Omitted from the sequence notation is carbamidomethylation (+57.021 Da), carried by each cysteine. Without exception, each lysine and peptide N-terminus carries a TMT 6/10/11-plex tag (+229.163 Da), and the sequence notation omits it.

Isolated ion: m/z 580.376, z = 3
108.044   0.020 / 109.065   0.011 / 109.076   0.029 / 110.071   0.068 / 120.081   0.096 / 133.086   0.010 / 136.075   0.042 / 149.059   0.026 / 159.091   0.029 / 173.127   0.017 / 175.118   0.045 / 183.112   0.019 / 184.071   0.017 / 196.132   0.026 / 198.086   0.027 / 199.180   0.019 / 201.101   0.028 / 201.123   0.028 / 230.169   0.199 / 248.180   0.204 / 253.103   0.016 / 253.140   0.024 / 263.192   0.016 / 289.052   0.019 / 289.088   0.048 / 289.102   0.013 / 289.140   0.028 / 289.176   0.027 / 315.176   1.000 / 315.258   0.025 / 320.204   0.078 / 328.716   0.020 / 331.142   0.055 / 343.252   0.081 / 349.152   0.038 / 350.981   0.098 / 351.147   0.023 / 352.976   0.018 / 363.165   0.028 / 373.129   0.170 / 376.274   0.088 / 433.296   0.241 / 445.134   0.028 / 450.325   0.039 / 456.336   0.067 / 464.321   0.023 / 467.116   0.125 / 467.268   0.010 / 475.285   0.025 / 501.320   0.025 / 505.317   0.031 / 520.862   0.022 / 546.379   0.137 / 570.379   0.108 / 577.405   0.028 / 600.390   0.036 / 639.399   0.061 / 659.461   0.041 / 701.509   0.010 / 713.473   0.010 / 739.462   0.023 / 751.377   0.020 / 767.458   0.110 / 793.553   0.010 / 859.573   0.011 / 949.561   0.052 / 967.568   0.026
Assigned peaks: y1 +K 376.27 | y2 +G 433.30 | y3 +I 546.38 | y4 +L 659.46 | y6 +SL 859.57 | b1 +L 343.25 | b2 +I 456.34 | b3 +N 570.38 | b4 +S[-18.0106] 639.40 | b5 +Q 767.46 | b7 +IS 967.57 | b7-H2O 949.56 | a1 315.26 | a5 739.46 | whole tag 230.17
Rank 1: LINS[-18.0106]QISLLIGK (highly likely)
Modified residues: dehydration on S4; Explained intensity: 30%; Cleavages seen: 11 of 11; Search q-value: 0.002; Taxon: Mus musculus; Measured neutral mass: 1738.106 Da; Residues whose order the peaks leave open: none

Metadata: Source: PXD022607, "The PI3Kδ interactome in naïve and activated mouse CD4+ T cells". The sample was obtained from Mus musculus. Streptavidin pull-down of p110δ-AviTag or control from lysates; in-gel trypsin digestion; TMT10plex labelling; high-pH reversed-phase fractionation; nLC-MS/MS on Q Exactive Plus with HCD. Recorded for this sample: material: CD4+ T cell blasts; extract: streptavidin affinity purification; mixed: p110δ-AviTag vs control pull-down, unstimulated vs TCR-stimulated. The sample was digested using trypsin. Run on Q Exactive Plus, fragmented with HCD.